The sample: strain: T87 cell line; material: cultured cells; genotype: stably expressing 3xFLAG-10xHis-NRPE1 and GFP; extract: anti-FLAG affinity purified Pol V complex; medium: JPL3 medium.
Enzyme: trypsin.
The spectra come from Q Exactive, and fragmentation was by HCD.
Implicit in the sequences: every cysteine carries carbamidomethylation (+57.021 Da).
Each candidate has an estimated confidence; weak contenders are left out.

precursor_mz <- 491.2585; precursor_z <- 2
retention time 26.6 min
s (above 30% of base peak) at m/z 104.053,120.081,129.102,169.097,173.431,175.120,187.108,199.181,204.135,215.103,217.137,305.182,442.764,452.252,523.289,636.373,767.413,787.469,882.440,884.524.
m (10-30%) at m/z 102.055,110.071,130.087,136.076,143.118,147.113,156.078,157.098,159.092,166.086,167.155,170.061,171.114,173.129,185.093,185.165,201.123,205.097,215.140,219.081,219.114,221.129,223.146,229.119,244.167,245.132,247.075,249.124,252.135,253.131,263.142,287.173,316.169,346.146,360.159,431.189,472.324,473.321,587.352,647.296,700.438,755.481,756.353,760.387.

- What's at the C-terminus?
  Lysine, written K.

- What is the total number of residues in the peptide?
  It contains 9 residues.

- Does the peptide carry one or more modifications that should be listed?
  No modifications to list.

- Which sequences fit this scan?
  VDMLAFTGK
Confidence in the match: 99%

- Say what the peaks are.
  147.113 y1 | 204.135 y2 | 305.182 y3 | 452.252 y4 | 523.289 y5 | 636.373 y6 | 767.413 y7 | 882.440 y8 | 215.103 b2 | 346.146 b3 | 129.102 y1-H2O | 130.087 y1-NH3 | 287.173 y3-H2O | 187.108 a2 | 217.137 internal ML-CO | 219.081 internal DM-CO | 219.114 internal AF | 221.129 internal FT-CO | 245.132 internal ML | 247.075 internal DM | 249.124 internal FT | 316.169 internal MLA | 360.159 internal DML | 104.053 imm. M | 120.081 imm. F

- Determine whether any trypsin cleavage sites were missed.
  No.

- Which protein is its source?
  187-kDa microtubule-associated protein AIR9 (AIR9, F4IIU4), residues 1377 to 1385 (shared; other genes: 1).